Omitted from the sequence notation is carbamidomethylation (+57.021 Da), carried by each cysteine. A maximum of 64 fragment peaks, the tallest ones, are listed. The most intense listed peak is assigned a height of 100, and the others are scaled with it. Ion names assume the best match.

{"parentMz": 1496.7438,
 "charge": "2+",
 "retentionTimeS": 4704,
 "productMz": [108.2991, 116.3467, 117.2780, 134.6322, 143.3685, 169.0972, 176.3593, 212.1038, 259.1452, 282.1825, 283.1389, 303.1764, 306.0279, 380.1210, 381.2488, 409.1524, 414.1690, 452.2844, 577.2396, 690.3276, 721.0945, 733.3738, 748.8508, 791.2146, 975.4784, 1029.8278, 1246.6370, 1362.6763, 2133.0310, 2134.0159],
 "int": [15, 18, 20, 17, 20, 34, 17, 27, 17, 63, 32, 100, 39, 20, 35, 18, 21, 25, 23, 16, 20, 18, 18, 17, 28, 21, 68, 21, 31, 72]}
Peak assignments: {"y2+ +QR": 303.1764, "y6+": 733.3738, "y9+ +GGQ": 975.4784, "y12+ +LSA": 1246.6370, "y20+": 2133.0310, "b3+ +YMN": 409.1524, "b5+ +PA": 577.2396, "b6+ +I": 690.3276, "internal NPA": 283.1389, "internal PAIV": 381.2488, "internal PAIVA": 452.2844}
Best candidate: YMNPAIVAPDAFDIIDLSAGGQLTTDQR [0.90]
Modified residues: none
Theoretical neutral mass: 2991.4648 Da
Precursor mass error: +2.8 ppm
Intensity explained: 44%
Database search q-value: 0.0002
Organism: Homo sapiens
Residues the ladder does not order: Y1-N3, P4-A5, V7-A8, P9-D16, L17-A19, G20-Q22, L23-D26, Q27-R28

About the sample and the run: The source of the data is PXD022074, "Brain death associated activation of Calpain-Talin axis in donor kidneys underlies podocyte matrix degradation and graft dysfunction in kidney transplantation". Sample organism: Homo sapiens. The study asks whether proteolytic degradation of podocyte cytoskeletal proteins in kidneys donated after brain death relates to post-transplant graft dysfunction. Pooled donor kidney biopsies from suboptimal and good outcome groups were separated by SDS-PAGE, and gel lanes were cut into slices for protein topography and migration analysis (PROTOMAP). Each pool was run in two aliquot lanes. Experimental condition: run type: fraction series; material: kidney cortex biopsy, pooled; fraction: gel slice 05. Enzyme used for proteolysis: trypsin. Recorded on Q Exactive HF.